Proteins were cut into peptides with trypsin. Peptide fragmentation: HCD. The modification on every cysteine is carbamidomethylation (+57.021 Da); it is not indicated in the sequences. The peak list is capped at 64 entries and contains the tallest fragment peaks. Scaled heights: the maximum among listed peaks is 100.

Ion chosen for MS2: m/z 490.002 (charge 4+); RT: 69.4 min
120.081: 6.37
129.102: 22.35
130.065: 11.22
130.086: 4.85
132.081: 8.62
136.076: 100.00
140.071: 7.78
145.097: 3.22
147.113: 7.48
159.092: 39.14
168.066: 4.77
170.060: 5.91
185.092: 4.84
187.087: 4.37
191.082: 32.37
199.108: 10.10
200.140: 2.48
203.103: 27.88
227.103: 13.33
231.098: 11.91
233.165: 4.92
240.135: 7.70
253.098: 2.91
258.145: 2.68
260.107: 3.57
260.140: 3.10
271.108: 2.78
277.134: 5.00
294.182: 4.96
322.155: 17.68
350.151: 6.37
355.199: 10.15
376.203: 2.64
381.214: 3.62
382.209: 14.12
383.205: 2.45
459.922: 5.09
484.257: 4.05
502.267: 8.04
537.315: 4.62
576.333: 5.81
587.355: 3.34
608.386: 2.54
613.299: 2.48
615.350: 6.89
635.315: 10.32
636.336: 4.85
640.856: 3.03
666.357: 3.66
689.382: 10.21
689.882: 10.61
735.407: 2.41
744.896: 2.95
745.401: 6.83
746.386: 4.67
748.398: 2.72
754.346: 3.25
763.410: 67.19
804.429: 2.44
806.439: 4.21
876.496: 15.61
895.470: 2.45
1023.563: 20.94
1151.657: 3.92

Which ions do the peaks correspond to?
120.081: imm F; 129.102: y1-H2O; 130.086: y1-NH3; 136.076: imm Y; 147.113: y1; 159.092: imm W; 199.108: int. EP-CO; 203.103: int. TE-CO; 227.103: int. EP; 231.098: int. TE; 240.135: int. EK-H2O; 258.145: int. EK; 322.155: a2; 350.151: b2; 355.199: int. PEK; 381.214: y3; 382.209: y6^2+; 383.205: int. PER; 459.922: y11^3+; 502.267: int. PEKF; 537.315: y4; 576.333: y9^2+; 615.350: int. PEKFL; 640.856: y10^2+; 666.357: y5; 689.382: y11^2+; 689.882: y11^2+ 13C; 744.896: y12-H2O^2+; 745.401: y6-H2O; 746.386: y6-NH3; 763.410: y6; 804.429: y13^2+; 876.496: y7; 1023.563: y8; 1151.657: y9

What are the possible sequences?
1. YWTEPEKFLPERFSK, confident